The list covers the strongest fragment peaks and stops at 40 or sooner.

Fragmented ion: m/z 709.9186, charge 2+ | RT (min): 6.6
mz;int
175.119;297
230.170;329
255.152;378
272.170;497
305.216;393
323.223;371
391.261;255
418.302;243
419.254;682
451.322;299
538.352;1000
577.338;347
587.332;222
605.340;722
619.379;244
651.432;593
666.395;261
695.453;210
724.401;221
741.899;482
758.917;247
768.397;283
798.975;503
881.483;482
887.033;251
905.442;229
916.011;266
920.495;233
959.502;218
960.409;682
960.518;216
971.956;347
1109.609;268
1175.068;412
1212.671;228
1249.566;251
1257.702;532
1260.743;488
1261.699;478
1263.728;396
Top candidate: [TMTpro]-NMFAISK[TMTpro] [probable, 95%]
Modified residues: a TMTpro tag on the N-terminus and a TMTpro tag on K7
Elemental formula: C52[13C]14H109N11[15N]4O16S
Theoretical neutral mass: 1417.8249 Da
Mass error: -1.6 ppm
Backbone bonds with an ion: 4 of 6
Neutral mass: 1417.823 Da
Fragment ions:
391.26: a1
419.25: b1
451.32: y1
538.35: y2
651.43: y3
768.40: b4
881.48: b5

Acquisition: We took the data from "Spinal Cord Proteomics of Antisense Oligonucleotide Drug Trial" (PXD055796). Species of origin: Homo sapiens. Sample details: run type: fraction series; material: spinal cord tissue; extract: high-pH reversed-phase peptide fraction; fraction: 25. The proteins were cleaved with trypsin. Peptides were fragmented with HCD and the spectra were recorded on Orbitrap Astral.